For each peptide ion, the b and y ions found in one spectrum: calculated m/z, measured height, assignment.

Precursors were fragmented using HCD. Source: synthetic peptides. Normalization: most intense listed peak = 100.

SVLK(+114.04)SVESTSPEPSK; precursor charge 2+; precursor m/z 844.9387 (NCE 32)
* 147.113 -> 7 = y(1)
* 187.108 -> 33 = b(2)
* 234.145 -> 11 = y(2)
* 300.192 -> 7 = b(3)
* 331.198 -> 81 = y(3)
* 429.240 -> 7 = b(7)^2
* 460.240 -> 3 = y(4)
* 542.330 -> 16 = b(4)
* 557.293 -> 45 = y(5)
* 629.362 -> 4 = b(5)
* 644.325 -> 24 = y(6)
* 695.346 -> 15 = y(12)^2
* 728.430 -> 2 = b(6)
* 745.373 -> 11 = y(7)
* 751.888 -> 12 = y(13)^2
* 832.405 -> 32 = y(8)
* 857.473 -> 2 = b(7)
* 961.447 -> 43 = y(9)
* 1045.552 -> 2 = b(9)
* 1060.516 -> 35 = y(10)
* 1147.548 -> 100 = y(11)
* 1358.680 -> 3 = b(12)
* 1389.686 -> 17 = y(12)
* 1502.770 -> 4 = y(13)

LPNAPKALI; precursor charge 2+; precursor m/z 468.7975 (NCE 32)
* 132.102 -> 26 = y(1)
* 211.144 -> 13 = b(2)
* 245.186 -> 13 = y(2)
* 271.189 -> 1 = y(5)^2
* 311.190 -> 4 = b(6)^2
* 325.187 -> 6 = b(3)
* 346.708 -> 32 = b(7)^2
* 396.224 -> 11 = b(4)
* 403.250 -> 5 = b(8)^2
* 412.255 -> 100 = y(8)^2
* 444.318 -> 6 = y(4)
* 541.371 -> 63 = y(5)
* 612.408 -> 28 = y(6)
* 621.372 -> 5 = b(6)
* 692.409 -> 33 = b(7)
* 726.451 -> 39 = y(7)
* 805.493 -> 9 = b(8)
* 823.504 -> 17 = y(8)

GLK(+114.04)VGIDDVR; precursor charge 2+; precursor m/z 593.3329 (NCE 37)
* 171.113 -> 4 = b(2)
* 175.119 -> 12 = y(1)
* 274.187 -> 87 = y(2)
* 389.214 -> 13 = y(3)
* 399.229 -> 1 = b(7)^2
* 413.251 -> 43 = b(3)
* 504.241 -> 7 = y(4)
* 508.280 -> 4 = y(8)^2
* 512.319 -> 7 = b(4)
* 617.325 -> 6 = y(5)
* 674.347 -> 100 = y(6)
* 773.415 -> 88 = y(7)
* 1015.553 -> 14 = y(8)

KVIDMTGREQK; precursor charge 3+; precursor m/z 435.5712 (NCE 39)
* 147.113 -> 34 = y(1)
* 425.216 -> 16 = y(7)^2
* 456.282 -> 11 = b(4)
* 482.729 -> 11 = y(8)^2
* 539.271 -> 5 = y(9)^2
* 617.337 -> 32 = y(5)
* 718.384 -> 68 = y(6)
* 849.425 -> 70 = y(7)
* 964.452 -> 100 = y(8)
* 1077.536 -> 9 = y(9)

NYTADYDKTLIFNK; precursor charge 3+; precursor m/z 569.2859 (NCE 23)
* 131.081 -> 3 = y(2)^2
* 147.113 -> 15 = y(1)
* 261.156 -> 32 = y(2)
* 317.700 -> 5 = y(5)^2
* 368.224 -> 6 = y(6)^2
* 408.224 -> 81 = y(3)
* 486.209 -> 5 = b(8)^2
* 489.785 -> 11 = y(8)^2
* 521.308 -> 100 = y(4)
* 536.733 -> 10 = b(9)^2
* 593.275 -> 14 = b(10)^2
* 628.830 -> 24 = y(10)^2
* 634.392 -> 60 = y(5)
* 649.817 -> 4 = b(11)^2
* 664.348 -> 16 = y(11)^2
* 714.872 -> 8 = y(12)^2
* 728.289 -> 2 = b(6)
* 735.440 -> 49 = y(6)
* 780.372 -> 2 = b(13)^2
* 796.404 -> 10 = y(13)^2
* 971.411 -> 8 = b(8)
* 1072.458 -> 10 = b(9)
* 1185.542 -> 9 = b(10)

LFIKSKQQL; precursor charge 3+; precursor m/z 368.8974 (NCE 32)
* 132.102 -> 34 = y(1)
* 260.160 -> 11 = y(2)
* 261.160 -> 37 = b(2)
* 366.224 -> 35 = y(6)^2
* 422.766 -> 11 = y(7)^2
* 423.266 -> 6 = b(7)^2
* 496.300 -> 6 = y(8)^2
* 516.314 -> 17 = y(4)
* 589.371 -> 2 = b(5)
* 603.346 -> 62 = y(5)
* 731.441 -> 100 = y(6)
* 844.525 -> 6 = y(7)
* 845.524 -> 2 = b(7)

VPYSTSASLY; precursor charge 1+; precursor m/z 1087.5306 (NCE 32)
* 182.081 -> 9 = y(1)
* 197.128 -> 100 = b(2)
* 295.165 -> 16 = y(2)
* 360.192 -> 72 = b(3)
* 382.197 -> 8 = y(3)
* 447.224 -> 72 = b(4)
* 548.271 -> 39 = b(5)
* 635.304 -> 24 = b(6)
* 706.341 -> 45 = b(7)
* 793.373 -> 45 = b(8)
* 906.457 -> 17 = b(9)
* 988.462 -> 29 = y(9)